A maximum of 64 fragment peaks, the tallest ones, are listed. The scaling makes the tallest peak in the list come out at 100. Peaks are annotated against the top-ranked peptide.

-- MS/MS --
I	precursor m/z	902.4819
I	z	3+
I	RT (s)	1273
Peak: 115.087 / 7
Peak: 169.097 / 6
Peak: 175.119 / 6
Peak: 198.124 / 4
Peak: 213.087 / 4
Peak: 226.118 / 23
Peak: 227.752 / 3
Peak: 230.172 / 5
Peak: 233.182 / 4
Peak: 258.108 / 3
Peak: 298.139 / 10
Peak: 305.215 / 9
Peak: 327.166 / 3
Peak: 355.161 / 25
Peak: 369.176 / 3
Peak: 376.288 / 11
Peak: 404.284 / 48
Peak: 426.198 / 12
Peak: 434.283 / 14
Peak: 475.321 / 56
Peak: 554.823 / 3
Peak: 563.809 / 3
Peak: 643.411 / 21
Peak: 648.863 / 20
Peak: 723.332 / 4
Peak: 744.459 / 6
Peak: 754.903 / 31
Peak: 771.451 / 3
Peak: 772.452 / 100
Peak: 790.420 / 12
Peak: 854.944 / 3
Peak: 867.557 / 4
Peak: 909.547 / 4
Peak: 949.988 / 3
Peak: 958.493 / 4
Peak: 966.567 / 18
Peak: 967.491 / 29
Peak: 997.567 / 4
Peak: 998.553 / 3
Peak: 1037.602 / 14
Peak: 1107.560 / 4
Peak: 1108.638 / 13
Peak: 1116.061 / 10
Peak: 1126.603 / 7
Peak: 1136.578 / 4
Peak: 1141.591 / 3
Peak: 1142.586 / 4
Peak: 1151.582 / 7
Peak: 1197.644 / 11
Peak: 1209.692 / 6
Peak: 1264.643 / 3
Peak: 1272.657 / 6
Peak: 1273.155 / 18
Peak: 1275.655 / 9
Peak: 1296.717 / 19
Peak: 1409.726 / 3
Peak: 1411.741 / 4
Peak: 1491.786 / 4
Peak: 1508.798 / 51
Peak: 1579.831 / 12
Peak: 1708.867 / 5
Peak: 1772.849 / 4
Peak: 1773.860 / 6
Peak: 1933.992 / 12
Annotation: AP internal 169.097, y1 175.119, PQ-CO internal 198.124, PD internal 213.087, PQ internal 226.118, QE internal 258.108, PAE internal 298.139, whole tag 305.215, EPQ internal 355.161, APAE internal 369.176, a1 376.288, b1 404.284, AEPQ internal 426.198, b2 475.321, y9 2+ 554.823, b4 643.411, y11 2+ 648.863, a5 744.459, y13 2+ 754.903, b5 772.452, y14 2+ 790.420, y15 2+ 854.944, y6 909.547, y17-H2O 2+ 958.493, y7 966.567, y17 2+ 967.491, b7 997.567, y8 1037.602, y20-NH3 2+ 1107.560, y9 1108.638, y20 2+ 1116.061, b8 1126.603, y21-H2O 2+ 1142.586, y21 2+ 1151.582, b9 1197.644, y10 1209.692, y11 1296.717, b11 1409.726, y12 1411.741, y13-NH3 1491.786, y13 1508.798, y14 1579.831, y15 1708.867, y17 1933.992
Hits:
1) [+304.2071]-VAPAEPQEAPDSTAAGGSASK[+304.2071]R: 0.99
Modifications: a TMTpro tag on the N-terminus and a TMTpro tag on K21
Calculated monoisotopic mass: 2704.4277 Da
Explained intensity: 86%
Bond coverage: 15 of 21
Protein match: Triokinase/FMN cyclase (TKFC, Q3LXA3)
Neutral mass: 2704.424 Da

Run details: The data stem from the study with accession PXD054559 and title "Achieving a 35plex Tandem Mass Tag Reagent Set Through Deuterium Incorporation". Biological source: Homo sapiens. Experimental condition: material: cells. Digested with trypsin. Fragmentation: HCD.